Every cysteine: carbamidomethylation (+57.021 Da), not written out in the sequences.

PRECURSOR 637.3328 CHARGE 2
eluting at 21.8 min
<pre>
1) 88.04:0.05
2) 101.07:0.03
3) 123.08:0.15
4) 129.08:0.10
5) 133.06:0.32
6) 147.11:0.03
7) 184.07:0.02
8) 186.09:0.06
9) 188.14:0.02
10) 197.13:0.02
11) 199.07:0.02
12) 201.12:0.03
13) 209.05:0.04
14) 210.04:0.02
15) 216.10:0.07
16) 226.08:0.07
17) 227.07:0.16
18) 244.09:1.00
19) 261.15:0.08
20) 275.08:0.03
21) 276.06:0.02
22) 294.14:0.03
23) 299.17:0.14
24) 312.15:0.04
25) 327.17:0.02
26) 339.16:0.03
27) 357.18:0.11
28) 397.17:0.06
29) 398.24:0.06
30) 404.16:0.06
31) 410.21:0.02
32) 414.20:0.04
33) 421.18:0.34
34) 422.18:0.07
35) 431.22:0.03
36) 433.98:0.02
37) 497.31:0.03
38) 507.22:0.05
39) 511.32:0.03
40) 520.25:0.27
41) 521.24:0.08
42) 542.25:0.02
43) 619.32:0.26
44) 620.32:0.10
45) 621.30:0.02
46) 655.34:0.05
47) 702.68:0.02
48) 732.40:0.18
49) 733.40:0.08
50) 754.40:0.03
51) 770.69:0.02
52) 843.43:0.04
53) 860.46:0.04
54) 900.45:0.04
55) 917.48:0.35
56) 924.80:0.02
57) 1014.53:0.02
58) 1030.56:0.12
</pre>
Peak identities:
y1: 147.11
y2: 261.15
y3: 421.18
y4: 520.25
y5: 619.32
y6: 732.40
y7: 860.46
y8: 917.48
y9: 1030.56
b2: 244.09
b3: 357.18
b4: 414.20
b5: 542.25
b6: 655.34
b7: 754.40
y3-NH3: 404.16
y7-NH3: 843.43
y8-NH3: 900.45
b2-H2O: 226.08
b2-NH3: 227.07
b3-H2O: 339.16
b4-NH3: 397.17
a1: 88.04
a2: 216.10
internal GQ: 186.09
internal CN: 275.08
internal QLG: 299.17
internal GQIV: 398.24
imm(Q): 101.07
Best match: DQLGQIVVCNK
Probability: 99%
Elemental formula: C53H92N16O18S
Calculated mass: 1272.6496 Da
Precursor mass error: +1.1 ppm
Matched intensity: 72%
Cleavages seen: 9 of 10
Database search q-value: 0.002
Organism: Mus musculus
Observed mass: 1272.651 Da
Peptide ends: one end was not made by the enzyme

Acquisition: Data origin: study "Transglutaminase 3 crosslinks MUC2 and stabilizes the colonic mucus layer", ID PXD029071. Sample origin: Mus musculus. Sample details: strain: C57BL/6N; material: colonic mucus, MUC2 gel band; genotype: wild type. The protease here was trypsin. The spectra were recorded on Q Exactive HF.